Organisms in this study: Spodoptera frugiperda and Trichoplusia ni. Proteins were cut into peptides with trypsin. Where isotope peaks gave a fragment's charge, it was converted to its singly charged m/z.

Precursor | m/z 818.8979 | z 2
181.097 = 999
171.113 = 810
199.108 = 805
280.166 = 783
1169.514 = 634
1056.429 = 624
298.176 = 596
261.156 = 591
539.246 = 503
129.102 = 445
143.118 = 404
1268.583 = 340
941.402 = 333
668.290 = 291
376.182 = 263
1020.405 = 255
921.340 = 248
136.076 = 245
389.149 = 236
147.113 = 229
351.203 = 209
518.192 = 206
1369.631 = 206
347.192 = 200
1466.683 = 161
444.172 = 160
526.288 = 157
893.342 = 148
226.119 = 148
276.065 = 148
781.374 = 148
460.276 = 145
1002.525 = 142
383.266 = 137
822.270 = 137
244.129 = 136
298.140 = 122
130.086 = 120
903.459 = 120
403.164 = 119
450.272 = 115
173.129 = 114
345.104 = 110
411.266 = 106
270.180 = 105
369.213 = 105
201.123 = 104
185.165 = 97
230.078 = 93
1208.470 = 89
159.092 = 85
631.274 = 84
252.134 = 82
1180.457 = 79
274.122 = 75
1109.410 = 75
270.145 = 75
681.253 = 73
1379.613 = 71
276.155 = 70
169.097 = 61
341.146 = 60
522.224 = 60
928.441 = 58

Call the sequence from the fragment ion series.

At charge 2+, a precursor m/z of 818.8979 gives a neutral mass of 1635.781 Da.

y-ion ladder, read starting at the C-terminus, from H2O plus a proton (19.018):
y1 147.113: +128.095 = K
y2 261.156: +114.043 = N
y3 376.182: +115.026 = D
y4 539.246: +163.064 = Y
y5 668.290: +129.044 = E
y6 781.374: +113.084 = L/I
y7 941.402: +160.028 = C(+57.02)
y8 1056.429: +115.027 = D
y9 1169.514: +113.085 = L/I
y10 1268.583: +99.069 = V
y11 1369.631: +101.048 = T
y12 1466.683: +97.052 = P
MH+ minus the last y ion: 170.11 = a gap, perhaps A + V, or G + L/I

b series, reading in from the N-terminus, initial value a proton (1.007):
b2 171.113: +170.106 = a gap, perhaps A + V, or G + L/I
b4 369.213: +198.100 = a gap, perhaps P + T

Putting the steps together: <170.106>PTVLDC[Carbamidomethyl]LEYDNK. This is not a full sequence. L stands for leucine or isoleucine, which have the same mass.

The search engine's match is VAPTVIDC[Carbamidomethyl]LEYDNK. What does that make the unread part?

VA weighs 170.106, for the gap of 170.106.
Calculated mass 1635.781 Da; observed 1635.781 Da.

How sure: secure, 99%
Peak labels:
y1-H2O 129.102
y1-NH3 130.086
imm(Y) 136.076
a2 143.118
y1 147.113
int. AP 169.097
b2 171.113
int. TV-CO 173.129
int. PT-H2O 181.097
int. PT 199.108
int. TV 201.123
int. DN 230.078
y2-NH3 244.129
int. APT-H2O 252.134
y2 261.156
int. APT 270.145
int. C[Carbamidomethyl]L 274.122
int. DC[Carbamidomethyl] 276.065
int. PTV-H2O 280.166
int. PTV 298.176
b4-H2O 351.203
b4 369.213
y3 376.182
int. IDC[Carbamidomethyl] 389.149
int. C[Carbamidomethyl]LE 403.164
b5-H2O 450.272
int. DC[Carbamidomethyl]LE 518.192
y4-NH3 522.224
int. PTVID 526.288
y4 539.246
y5 668.290
y6 781.374
y7 941.402
y8 1056.429
y9 1169.514
y10 1268.583
y11 1369.631
y12 1466.683